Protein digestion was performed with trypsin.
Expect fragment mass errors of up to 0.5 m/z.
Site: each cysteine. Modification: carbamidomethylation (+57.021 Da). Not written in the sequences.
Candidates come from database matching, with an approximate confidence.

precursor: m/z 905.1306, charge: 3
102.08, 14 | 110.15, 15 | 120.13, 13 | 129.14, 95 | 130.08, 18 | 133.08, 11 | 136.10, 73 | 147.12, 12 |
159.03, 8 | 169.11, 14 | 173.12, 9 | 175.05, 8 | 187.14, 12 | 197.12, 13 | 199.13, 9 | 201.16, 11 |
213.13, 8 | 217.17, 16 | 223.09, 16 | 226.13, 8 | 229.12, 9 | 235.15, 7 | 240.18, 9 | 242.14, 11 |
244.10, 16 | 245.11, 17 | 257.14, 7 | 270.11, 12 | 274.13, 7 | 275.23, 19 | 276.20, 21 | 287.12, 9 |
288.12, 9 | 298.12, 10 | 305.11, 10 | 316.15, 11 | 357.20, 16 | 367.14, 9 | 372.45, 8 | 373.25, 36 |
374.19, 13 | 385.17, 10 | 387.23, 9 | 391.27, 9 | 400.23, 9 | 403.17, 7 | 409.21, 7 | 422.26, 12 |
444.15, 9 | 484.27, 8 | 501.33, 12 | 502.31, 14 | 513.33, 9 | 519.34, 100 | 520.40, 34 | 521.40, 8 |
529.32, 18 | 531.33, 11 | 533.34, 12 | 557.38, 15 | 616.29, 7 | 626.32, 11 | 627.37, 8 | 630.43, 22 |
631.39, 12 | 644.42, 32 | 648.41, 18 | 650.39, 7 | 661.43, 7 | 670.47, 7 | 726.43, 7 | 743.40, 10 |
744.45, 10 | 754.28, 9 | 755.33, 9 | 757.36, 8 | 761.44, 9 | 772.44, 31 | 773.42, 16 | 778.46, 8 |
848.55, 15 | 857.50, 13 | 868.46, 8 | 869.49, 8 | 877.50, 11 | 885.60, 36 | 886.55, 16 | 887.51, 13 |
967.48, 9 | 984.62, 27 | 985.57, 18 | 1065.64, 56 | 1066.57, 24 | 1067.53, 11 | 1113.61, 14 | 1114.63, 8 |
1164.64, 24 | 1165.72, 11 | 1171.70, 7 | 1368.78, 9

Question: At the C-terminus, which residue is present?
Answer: Lysine (K).

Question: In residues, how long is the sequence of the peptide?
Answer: 24 residues in total.

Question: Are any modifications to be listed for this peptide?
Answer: No reportable modification.

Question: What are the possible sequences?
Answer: KISSLDQLVEGESYVCGSIEPFKK
Confidence: 99%

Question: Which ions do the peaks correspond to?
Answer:
147.12 y1
275.23 y2
422.26 y3
519.34 y4
648.41 y5
761.44 y6
848.55 y7
1065.64 y9
533.34 y9^2+
1164.64 y10
242.14 b2
529.32 b5
644.42 b6
885.60 b8
984.62 b9
1113.61 b10
557.38 b10^2+
650.39 b12^2+
129.14 y1-H2O
257.14 y2-H2O
502.31 y4-NH3
630.43 y5-H2O
868.46 b8-NH3
1368.78 b13-H2O
501.33 y4-H2O or a5
772.44 b7 or y13^2+
120.13 imm(F)
136.10 imm(Y)
520.40 y4 13C
886.55 b8 13C
985.57 b9 13C
1066.57 y9 13C
1114.63 b10 13C
1165.72 y10 13C

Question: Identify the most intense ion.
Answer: You are looking at y4 at m/z 519.34, which corresponds to the last 4 residues (PFKK), charge 1+.